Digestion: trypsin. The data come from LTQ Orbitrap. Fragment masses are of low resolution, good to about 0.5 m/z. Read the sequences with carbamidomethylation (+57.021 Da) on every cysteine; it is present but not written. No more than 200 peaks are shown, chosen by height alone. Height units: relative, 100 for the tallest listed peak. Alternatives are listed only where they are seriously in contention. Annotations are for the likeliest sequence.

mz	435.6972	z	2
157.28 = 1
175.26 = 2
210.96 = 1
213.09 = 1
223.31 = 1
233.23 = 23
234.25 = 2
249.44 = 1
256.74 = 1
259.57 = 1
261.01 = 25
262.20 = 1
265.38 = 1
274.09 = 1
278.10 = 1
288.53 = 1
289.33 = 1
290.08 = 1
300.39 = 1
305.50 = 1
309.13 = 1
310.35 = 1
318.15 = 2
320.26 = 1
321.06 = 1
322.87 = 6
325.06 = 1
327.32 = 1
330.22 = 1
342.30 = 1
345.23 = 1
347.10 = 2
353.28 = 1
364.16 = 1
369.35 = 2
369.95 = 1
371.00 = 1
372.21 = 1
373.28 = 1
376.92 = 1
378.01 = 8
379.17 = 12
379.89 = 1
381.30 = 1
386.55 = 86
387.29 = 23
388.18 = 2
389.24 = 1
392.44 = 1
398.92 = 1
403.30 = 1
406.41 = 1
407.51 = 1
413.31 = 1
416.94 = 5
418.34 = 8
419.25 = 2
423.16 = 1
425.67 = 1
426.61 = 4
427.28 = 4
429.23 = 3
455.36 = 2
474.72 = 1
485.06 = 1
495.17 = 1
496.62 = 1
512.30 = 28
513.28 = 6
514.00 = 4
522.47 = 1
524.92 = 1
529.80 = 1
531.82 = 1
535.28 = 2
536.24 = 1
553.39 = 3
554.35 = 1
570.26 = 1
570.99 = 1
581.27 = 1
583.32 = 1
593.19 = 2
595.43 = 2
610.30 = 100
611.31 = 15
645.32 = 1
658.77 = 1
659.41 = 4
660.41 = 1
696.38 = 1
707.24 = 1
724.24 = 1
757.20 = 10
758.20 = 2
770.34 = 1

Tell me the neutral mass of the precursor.
869.380 Da, where the mass equals 2 times (m/z − 1.00728).

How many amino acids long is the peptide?
It contains 7 residues.

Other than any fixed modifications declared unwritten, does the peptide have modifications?
Yes. Reportable: phosphorylation on S4.

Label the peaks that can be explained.
ion	m/z
y4	553.39
y5 +G	610.30
y6 +F	757.20
y6++	379.17
b2 +LF	261.01
y5-H3PO4	512.30
y6-H3PO4	659.41
b4-H3PO4	387.29
a2	233.23
prec-H3PO4++	386.55
b4-H3PO4 iso1	388.18
y5-H3PO4 iso1	513.28
y4 iso1	554.35
y5 iso1	611.31
y6-H3PO4 iso1	660.41
y6 iso1	758.20

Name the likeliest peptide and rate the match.
LFGS[+79.9663]PNR, probability 0.90; else IFGS[+79.9663]PNR, probability 0.05
The sequence fits with Ile and with Leu.

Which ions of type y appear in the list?
y4, y5 and y6.